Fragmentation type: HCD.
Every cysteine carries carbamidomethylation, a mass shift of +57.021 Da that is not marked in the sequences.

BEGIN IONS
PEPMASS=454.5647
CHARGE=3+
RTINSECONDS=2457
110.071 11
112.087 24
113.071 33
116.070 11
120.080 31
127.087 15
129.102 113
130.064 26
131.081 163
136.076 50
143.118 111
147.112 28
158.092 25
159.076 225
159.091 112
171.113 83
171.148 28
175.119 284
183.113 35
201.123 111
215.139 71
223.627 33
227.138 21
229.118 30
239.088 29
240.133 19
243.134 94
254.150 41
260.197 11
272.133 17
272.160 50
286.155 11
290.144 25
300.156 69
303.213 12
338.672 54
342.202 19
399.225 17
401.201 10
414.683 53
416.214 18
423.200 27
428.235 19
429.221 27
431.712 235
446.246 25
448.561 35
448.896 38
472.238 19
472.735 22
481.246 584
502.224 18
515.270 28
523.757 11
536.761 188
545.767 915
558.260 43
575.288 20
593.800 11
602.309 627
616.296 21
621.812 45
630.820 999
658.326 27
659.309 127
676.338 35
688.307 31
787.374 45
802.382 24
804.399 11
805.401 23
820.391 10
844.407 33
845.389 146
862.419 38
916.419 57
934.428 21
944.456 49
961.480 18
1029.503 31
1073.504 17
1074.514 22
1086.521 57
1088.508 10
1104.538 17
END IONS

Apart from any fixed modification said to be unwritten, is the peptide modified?
Modifications to report: none.

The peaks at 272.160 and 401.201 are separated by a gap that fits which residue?
They sit 129.041 apart, and that matches glutamate (E) (residue mass 129.043).

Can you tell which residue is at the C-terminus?
Arginine, symbol R.

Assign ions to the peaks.
- imm R-NH3, 112.09
- a2, 131.08
- internal GL-CO, 143.12
- y1-NH3, 158.09
- b2, 159.08
- imm W, 159.09
- internal GL, 171.11
- y1, 175.12
- internal EV-CO, 201.12
- internal LE-CO, 215.14
- y3^2, 223.63
- internal EV, 229.12
- internal LE, 243.13
- b3-H2O, 254.15
- y2-H2O, 272.13
- b3, 272.16
- internal VW, 286.16
- y2, 290.14
- internal GLE, 300.16
- y5^2, 338.67
- internal LEV, 342.20
- internal GLEV, 399.23
- b4, 401.20
- y6-NH3^2, 423.20
- y3-H2O, 428.24
- y3-NH3, 429.22
- y6^2, 431.71
- y3, 446.25
- p-H2O^3, 448.56
- p-H2O^3 13C, 448.90
- y7-H2O^2, 472.24
- y7-NH3^2, 472.74
- y7^2, 481.25
- internal TERD, 502.22
- y8-H2O^2, 536.76
- y8^2, 545.77
- y4-NH3, 558.26
- y4, 575.29
- y9-NH3^2, 593.80
- y9^2, 602.31
- y10-H2O^2, 621.81
- y10^2, 630.82
- y5-H2O, 658.33
- y5-NH3, 659.31
- y5, 676.34
- y6-H2O, 844.41
- y6-NH3, 845.39
- y6, 862.42
- y7-NH3, 944.46
- y7, 961.48
- y8-NH3, 1073.50
- y8-NH3 13C, 1074.51

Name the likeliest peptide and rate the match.
TGLEVWTERDR
Reliability: 99%

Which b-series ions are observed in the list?
b2, b3 and b4.

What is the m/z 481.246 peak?
The identity of the m/z 481.246 peak is y7^2: the last 7 residues (VWTERDR), charge 2+.

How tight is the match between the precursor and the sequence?
Calculated m/z 454.5651 implies an error of -0.9 ppm.

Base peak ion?
m/z 630.820 = y10^2; the last 10 residues (GLEVWTERDR), charge 2+.